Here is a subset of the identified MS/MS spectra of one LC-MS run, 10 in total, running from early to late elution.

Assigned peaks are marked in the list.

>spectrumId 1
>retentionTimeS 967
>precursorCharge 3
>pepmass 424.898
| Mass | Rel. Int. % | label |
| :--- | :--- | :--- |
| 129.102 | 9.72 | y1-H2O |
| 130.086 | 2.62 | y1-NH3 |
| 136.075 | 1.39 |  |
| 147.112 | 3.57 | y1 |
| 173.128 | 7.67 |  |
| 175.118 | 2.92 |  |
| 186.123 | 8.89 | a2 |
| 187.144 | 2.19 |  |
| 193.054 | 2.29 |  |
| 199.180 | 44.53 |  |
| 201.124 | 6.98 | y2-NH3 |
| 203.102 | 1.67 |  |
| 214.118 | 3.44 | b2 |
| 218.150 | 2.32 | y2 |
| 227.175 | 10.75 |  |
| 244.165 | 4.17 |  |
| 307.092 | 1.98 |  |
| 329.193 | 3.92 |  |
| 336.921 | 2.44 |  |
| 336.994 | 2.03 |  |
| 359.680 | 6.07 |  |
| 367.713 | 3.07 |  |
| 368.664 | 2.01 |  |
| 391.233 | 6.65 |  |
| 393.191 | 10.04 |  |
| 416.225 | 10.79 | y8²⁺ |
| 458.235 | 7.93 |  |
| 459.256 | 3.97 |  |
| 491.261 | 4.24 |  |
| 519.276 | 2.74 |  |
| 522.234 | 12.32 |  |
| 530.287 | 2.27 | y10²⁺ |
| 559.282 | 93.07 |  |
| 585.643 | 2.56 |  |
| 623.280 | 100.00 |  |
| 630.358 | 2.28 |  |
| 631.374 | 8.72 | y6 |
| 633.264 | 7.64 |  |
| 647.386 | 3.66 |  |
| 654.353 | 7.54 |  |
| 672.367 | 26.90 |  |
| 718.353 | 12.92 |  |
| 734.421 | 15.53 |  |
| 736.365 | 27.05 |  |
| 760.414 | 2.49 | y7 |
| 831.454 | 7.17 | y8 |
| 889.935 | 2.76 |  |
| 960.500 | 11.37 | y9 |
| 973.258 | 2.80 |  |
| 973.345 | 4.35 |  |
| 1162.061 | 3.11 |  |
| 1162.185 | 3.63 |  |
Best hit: VNVEAEGKEVAK
Confidence: 0.90
Alternative assignments: -
Monoisotopic mass: 1271.6721 Da; Share of listed intensity explained: 15%; Bond coverage: 7 of 11; Taxon: Spironucleus salmonicida

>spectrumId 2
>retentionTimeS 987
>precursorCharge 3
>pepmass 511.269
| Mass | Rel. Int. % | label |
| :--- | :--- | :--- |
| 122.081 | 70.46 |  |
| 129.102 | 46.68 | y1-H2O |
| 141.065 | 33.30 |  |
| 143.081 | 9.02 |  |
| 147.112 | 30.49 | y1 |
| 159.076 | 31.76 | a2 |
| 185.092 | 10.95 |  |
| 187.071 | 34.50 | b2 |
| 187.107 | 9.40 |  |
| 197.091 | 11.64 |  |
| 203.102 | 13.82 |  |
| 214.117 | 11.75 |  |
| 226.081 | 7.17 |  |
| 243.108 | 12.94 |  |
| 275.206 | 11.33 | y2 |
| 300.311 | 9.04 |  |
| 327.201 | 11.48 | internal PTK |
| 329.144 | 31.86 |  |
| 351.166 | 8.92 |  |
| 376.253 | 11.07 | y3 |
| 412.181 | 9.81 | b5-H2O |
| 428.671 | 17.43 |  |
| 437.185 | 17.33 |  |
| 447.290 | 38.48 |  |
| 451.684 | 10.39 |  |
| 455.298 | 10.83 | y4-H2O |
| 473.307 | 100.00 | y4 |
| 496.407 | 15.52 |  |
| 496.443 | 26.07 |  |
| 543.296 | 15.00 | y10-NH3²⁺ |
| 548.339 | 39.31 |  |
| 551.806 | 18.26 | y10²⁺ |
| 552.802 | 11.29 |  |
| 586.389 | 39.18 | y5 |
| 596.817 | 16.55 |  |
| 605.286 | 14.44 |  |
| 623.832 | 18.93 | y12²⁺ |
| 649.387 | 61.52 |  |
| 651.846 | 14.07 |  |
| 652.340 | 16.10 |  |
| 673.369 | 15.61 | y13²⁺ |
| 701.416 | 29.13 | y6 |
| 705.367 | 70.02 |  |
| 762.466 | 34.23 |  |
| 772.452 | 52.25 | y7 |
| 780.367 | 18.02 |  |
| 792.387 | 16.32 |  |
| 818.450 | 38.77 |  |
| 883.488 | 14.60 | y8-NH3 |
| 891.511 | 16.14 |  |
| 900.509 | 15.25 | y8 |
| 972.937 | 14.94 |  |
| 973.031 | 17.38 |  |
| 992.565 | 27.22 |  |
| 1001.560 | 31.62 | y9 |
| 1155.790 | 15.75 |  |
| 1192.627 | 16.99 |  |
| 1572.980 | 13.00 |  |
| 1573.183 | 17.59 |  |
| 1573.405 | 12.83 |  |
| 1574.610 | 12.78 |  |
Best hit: ADVGSTTQADIPTKK
Confidence: 0.99
Alternative assignments: -
Monoisotopic mass: 1530.7890 Da; Share of listed intensity explained: 38%; Bond coverage: 12 of 14

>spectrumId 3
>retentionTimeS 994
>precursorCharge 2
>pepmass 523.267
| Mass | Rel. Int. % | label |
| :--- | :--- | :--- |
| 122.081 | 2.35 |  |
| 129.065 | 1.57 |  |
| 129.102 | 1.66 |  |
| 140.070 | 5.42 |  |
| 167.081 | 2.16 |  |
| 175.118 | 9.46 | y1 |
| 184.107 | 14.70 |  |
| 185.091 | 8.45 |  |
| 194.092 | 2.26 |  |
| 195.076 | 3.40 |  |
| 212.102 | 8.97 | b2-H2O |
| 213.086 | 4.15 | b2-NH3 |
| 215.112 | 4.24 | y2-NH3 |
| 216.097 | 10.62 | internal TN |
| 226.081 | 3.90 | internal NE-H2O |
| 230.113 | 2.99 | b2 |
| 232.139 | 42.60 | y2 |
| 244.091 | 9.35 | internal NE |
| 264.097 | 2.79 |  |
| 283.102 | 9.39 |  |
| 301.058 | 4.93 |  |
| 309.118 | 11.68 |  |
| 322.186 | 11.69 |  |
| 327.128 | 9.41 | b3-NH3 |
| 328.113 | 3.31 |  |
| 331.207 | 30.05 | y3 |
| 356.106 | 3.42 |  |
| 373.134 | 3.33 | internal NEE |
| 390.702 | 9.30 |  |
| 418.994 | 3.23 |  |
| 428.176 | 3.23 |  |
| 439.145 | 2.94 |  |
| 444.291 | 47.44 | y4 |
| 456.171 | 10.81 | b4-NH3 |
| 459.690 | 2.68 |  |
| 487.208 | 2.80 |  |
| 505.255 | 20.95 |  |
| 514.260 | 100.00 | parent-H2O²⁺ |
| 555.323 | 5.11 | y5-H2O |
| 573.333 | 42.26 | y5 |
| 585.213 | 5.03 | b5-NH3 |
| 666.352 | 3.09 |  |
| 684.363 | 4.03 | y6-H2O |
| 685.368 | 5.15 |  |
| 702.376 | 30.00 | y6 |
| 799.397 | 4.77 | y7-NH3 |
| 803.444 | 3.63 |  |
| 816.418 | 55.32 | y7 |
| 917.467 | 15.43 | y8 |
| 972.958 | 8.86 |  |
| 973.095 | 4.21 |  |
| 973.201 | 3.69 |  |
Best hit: QTNEELVGR
Confidence: 0.99
Alternative assignments: -
Monoisotopic mass: 1044.5200 Da; Share of listed intensity explained: 74%; Bond coverage: 8 of 8

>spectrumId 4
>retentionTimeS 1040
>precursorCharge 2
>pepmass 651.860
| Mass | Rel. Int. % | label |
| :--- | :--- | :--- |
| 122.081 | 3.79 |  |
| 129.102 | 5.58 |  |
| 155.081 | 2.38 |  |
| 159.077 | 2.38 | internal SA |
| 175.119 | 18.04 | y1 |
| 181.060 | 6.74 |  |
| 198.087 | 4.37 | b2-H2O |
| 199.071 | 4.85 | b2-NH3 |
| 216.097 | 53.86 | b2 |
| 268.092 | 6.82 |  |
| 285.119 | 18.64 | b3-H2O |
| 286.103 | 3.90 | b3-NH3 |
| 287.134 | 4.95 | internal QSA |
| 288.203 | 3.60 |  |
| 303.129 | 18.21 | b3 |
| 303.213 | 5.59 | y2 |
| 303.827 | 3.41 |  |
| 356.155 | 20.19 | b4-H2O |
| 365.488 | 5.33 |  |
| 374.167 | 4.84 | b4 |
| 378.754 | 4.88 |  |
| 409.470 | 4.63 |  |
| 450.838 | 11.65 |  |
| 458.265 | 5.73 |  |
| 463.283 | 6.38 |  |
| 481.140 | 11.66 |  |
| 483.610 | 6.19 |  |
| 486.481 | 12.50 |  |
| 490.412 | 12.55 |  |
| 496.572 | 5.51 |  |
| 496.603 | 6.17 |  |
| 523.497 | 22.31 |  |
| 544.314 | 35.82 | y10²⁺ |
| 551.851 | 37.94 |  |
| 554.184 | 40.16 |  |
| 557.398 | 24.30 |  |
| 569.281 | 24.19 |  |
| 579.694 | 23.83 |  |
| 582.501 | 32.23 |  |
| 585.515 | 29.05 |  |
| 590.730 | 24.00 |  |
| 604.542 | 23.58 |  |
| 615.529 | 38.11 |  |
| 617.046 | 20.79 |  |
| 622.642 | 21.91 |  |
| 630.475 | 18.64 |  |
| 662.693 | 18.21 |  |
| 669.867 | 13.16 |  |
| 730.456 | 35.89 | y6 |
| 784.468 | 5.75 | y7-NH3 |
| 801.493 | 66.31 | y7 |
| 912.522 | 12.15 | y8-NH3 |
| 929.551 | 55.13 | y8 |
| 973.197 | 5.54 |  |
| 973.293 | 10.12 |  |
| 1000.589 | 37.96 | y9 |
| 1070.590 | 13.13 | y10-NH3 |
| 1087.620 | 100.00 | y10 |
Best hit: SQSAQANSLLKR
Confidence: 0.99
Alternative assignments: -
Monoisotopic mass: 1301.7052 Da; Share of listed intensity explained: 49%; Bond coverage: 7 of 11; Taxon: Spironucleus salmonicida

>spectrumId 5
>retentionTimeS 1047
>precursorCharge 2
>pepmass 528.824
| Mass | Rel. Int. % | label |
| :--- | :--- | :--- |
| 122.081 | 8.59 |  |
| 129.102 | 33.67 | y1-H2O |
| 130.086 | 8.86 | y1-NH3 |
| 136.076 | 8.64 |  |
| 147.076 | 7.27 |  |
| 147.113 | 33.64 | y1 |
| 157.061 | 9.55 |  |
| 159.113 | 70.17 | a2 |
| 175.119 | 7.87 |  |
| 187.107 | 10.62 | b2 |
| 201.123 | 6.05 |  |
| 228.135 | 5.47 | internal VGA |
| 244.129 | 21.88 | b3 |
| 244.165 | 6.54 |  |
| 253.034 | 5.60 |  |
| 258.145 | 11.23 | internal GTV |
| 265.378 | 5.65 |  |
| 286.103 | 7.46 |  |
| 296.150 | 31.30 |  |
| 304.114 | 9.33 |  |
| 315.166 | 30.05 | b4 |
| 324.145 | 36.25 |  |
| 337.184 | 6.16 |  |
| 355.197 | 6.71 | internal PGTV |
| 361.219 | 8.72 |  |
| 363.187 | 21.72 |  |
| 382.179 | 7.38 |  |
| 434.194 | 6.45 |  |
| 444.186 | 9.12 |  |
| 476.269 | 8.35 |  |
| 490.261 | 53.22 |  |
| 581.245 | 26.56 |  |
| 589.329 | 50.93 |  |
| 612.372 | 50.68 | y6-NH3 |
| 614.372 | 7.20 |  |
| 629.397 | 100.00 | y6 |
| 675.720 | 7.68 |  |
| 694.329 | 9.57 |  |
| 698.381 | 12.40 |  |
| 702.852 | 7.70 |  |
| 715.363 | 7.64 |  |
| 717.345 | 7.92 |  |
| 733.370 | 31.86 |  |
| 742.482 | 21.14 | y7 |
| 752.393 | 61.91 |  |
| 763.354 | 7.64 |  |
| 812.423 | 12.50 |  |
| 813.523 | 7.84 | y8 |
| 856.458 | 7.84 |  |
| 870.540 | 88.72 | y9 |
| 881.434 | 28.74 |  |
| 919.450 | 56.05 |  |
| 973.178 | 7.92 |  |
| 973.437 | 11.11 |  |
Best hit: SVGAIPGTVKK
Confidence: 0.99
Alternative assignments: -
Monoisotopic mass: 1055.6339 Da; Share of listed intensity explained: 44%; Bond coverage: 5 of 10
Likely also present: HWQEISEK/2 at m/z 528.76, with 324.145 b2 | 363.187 y3 | 476.269 y4 | 581.245 b4 | 694.329 b5 | 733.370 y6 | 919.450 y7

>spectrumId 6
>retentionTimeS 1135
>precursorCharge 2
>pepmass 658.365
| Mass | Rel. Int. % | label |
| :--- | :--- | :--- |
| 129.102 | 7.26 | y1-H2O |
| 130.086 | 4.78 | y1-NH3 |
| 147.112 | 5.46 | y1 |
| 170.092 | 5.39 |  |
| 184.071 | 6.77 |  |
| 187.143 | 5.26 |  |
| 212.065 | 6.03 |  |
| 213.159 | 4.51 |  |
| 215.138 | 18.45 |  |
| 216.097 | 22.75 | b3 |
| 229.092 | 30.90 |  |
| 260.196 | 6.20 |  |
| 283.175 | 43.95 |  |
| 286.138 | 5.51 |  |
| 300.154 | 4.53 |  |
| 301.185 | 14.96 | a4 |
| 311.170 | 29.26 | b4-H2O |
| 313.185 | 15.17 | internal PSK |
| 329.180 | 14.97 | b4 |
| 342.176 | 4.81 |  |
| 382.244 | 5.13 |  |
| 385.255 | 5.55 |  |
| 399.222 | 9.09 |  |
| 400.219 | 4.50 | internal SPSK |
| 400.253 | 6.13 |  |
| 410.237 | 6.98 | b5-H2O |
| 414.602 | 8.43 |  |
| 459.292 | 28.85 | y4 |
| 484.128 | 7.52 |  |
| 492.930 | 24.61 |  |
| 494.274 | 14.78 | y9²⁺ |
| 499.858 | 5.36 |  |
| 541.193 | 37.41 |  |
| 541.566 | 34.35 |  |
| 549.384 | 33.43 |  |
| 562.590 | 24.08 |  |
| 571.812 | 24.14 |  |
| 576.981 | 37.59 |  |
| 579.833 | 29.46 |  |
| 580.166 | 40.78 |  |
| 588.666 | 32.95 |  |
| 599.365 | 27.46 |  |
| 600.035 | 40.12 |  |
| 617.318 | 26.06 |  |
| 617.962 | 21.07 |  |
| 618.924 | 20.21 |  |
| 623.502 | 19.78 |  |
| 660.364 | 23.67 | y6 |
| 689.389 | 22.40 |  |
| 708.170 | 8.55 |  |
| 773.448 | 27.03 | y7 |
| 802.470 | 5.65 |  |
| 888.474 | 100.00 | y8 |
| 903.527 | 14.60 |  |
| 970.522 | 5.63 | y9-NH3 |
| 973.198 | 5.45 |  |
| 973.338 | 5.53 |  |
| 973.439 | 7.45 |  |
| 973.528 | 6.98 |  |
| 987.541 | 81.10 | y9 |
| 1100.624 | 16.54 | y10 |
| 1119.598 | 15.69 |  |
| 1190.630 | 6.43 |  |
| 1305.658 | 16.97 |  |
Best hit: GGTIVDINSPSKK
Confidence: 0.99
Alternative assignments: -
Monoisotopic mass: 1314.7143 Da; Share of listed intensity explained: 35%; Bond coverage: 7 of 12

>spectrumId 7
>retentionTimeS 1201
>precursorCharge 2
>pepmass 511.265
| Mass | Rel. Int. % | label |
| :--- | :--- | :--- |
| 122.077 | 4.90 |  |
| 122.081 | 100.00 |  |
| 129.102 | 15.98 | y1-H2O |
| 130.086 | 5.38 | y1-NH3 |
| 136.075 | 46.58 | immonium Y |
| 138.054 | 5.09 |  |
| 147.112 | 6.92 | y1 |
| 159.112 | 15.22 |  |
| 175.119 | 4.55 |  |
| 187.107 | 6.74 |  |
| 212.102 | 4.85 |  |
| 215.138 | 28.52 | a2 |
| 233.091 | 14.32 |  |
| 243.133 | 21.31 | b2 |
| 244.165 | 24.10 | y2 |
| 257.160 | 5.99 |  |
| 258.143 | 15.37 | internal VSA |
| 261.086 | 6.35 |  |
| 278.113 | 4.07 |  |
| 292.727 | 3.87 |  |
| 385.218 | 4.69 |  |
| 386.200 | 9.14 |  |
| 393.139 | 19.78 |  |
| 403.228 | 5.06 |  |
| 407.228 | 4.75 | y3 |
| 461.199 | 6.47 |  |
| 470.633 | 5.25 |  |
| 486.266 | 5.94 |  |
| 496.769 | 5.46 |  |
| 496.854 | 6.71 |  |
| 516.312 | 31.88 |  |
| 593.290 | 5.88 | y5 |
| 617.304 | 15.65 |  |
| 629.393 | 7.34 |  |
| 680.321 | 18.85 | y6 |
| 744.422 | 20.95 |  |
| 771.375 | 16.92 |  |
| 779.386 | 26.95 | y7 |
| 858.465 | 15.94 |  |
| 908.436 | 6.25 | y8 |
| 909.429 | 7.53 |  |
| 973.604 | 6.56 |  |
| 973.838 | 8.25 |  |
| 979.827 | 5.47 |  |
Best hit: IEVSADYPK
Confidence: 0.99
Alternative assignments: -
Monoisotopic mass: 1020.5128 Da; Share of listed intensity explained: 37%; Bond coverage: 7 of 8; Taxon: Spironucleus salmonicida

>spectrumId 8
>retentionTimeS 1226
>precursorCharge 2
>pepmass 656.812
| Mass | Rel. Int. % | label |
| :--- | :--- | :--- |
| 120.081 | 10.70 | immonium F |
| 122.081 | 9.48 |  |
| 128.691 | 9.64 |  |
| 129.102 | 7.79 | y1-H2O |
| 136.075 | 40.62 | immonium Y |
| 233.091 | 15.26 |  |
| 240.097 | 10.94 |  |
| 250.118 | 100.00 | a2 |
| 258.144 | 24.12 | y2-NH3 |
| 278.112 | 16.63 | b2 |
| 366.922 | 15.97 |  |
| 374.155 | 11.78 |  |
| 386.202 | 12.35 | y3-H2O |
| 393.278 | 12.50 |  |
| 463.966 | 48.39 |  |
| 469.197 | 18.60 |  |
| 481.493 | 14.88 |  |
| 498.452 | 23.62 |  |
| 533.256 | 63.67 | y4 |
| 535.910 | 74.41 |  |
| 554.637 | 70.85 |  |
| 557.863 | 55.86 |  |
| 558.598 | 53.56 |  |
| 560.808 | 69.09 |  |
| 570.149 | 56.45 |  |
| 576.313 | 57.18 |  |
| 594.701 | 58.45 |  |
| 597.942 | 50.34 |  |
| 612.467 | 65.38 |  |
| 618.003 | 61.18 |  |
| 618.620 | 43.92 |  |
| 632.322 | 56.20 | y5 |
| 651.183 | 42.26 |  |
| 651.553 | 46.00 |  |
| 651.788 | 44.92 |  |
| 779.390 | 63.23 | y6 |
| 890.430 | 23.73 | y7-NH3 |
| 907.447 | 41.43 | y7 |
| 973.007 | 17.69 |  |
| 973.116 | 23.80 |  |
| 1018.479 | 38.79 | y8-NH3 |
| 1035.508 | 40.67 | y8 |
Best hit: NYQQFVEEQK
Confidence: 0.99
Alternative assignments: -
Monoisotopic mass: 1311.6095 Da; Share of listed intensity explained: 33%; Bond coverage: 5 of 9

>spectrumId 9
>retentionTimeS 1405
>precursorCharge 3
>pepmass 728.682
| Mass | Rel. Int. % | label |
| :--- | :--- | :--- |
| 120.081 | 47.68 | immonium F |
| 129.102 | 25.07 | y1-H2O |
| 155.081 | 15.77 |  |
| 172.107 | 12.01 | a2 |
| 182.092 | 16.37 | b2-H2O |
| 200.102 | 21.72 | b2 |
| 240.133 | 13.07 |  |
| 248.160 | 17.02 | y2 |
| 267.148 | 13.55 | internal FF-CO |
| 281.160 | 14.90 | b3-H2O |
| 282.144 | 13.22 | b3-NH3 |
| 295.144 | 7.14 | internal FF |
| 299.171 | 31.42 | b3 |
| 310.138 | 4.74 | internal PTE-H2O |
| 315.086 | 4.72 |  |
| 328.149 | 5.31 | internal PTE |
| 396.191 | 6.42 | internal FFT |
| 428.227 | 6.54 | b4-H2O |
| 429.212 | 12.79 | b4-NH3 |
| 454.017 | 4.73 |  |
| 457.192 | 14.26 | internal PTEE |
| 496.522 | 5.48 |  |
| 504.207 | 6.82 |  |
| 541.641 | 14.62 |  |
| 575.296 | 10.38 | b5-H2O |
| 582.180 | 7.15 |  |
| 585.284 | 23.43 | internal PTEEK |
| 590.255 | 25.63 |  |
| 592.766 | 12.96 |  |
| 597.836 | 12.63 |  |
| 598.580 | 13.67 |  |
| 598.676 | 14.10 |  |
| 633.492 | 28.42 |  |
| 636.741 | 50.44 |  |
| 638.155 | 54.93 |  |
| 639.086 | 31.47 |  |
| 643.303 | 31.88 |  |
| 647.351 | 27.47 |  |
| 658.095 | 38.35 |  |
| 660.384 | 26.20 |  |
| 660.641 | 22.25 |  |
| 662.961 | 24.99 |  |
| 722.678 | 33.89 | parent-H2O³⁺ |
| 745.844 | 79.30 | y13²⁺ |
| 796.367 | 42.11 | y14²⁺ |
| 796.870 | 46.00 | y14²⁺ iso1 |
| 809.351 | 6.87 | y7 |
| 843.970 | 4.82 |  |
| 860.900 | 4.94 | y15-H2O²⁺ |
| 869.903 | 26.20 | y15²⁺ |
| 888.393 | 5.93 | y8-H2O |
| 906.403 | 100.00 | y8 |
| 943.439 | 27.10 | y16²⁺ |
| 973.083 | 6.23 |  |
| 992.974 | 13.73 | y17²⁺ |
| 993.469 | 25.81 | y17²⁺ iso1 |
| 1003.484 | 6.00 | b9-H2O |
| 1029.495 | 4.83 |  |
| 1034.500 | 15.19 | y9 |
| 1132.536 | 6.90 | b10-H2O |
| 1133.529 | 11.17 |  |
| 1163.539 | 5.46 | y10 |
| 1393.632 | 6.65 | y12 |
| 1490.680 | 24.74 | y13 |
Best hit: QAVFFTPTEEKPSSEEETK
Confidence: 0.99
Alternative assignments: -
Monoisotopic mass: 2183.0270 Da; Share of listed intensity explained: 60%; Bond coverage: 11 of 18; Taxon: Spironucleus salmonicida

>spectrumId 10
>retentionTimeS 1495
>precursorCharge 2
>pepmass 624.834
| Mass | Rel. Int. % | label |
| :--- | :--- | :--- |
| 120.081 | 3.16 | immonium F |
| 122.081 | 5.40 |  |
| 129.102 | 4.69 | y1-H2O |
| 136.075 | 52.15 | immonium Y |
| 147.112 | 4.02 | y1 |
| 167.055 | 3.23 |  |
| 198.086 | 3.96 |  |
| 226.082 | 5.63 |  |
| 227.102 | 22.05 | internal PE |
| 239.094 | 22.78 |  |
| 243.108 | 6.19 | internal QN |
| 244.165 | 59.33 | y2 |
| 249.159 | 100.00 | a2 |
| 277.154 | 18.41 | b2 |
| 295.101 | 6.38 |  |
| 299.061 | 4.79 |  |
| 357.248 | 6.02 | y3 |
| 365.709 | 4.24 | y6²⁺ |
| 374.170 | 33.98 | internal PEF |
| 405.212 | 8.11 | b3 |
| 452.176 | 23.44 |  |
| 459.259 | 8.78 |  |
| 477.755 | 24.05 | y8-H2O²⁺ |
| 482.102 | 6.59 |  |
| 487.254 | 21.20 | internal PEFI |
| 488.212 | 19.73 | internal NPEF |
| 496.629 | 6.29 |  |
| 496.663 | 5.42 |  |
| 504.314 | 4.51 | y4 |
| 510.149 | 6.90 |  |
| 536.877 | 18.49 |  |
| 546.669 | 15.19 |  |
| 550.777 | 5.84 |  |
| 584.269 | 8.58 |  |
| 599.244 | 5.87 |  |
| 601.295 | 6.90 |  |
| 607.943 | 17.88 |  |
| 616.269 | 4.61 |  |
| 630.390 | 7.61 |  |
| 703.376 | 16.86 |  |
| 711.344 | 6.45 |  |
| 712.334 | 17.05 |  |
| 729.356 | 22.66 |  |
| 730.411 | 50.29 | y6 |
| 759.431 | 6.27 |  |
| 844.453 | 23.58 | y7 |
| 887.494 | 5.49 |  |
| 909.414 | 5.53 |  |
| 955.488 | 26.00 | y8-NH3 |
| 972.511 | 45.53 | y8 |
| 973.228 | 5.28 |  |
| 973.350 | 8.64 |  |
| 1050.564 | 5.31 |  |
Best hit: YIQNPEFIPK
Confidence: 0.99
Alternative assignments: -
Monoisotopic mass: 1247.6550 Da; Share of listed intensity explained: 64%; Bond coverage: 7 of 9; Taxon: Spironucleus salmonicida

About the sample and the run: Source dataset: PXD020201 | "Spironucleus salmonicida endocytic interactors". The sample was prepared from Spironucleus salmonicida. Protein digestion was performed with trypsin. Data were collected on Orbitrap Fusion Lumos.